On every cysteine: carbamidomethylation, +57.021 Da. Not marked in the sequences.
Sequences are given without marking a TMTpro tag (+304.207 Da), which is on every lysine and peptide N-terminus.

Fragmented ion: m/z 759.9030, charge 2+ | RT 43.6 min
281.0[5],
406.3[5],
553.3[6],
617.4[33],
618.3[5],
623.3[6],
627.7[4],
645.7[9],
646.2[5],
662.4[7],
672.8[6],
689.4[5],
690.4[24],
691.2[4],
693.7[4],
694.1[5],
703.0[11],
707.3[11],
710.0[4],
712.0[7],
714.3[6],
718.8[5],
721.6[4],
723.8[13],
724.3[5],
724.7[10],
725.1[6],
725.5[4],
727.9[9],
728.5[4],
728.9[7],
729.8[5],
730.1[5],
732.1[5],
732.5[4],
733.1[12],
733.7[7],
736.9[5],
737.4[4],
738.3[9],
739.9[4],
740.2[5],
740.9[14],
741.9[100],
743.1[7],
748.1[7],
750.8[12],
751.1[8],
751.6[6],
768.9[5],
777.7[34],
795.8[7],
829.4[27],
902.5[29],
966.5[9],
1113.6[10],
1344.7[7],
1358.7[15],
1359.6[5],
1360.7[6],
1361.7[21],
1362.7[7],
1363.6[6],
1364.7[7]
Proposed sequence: TFHPDSGGAAVR
Estimated confidence: 0.99
Calculated mass: 1517.7911 Da; Explained intensity: 29%; Backbone bonds with an ion: 6 of 11; Organism: Streptomyces formicae; Residues the ladder does not order: S6-V11
Interpreted peaks:
- 617.4: y7
- 732.5: y8
- 829.4: y9
- 966.5: y10
- 1113.6: y11
- 406.3: b1
- 553.3: b2
- 690.4: b3
- 902.5: b5
- 1344.7: b11
- 714.3: y8-H2O
- 662.4: a3
- 750.8: p-H2O^2
- 618.3: y7 isotope
- 691.2: b3 isotope

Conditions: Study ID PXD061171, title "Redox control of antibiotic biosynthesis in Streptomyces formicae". Species sampled: Streptomyces formicae. Biomass from SFM agar (5 days, cellophane) lysed in SDS, chloroform/methanol precipitation, trypsin digestion in SDC, TMT16plex labelling, pooled, high-pH reversed-phase fractionation, LC-MS/MS on Orbitrap Eclipse. Sample details: material: whole-cell biomass; medium: SFM agar; time: 5 days growth. Proteins were digested with trypsin. The spectra come from Orbitrap Eclipse, and fragmentation was by CID. The fragment scans are low resolution (about ±0.5 m/z).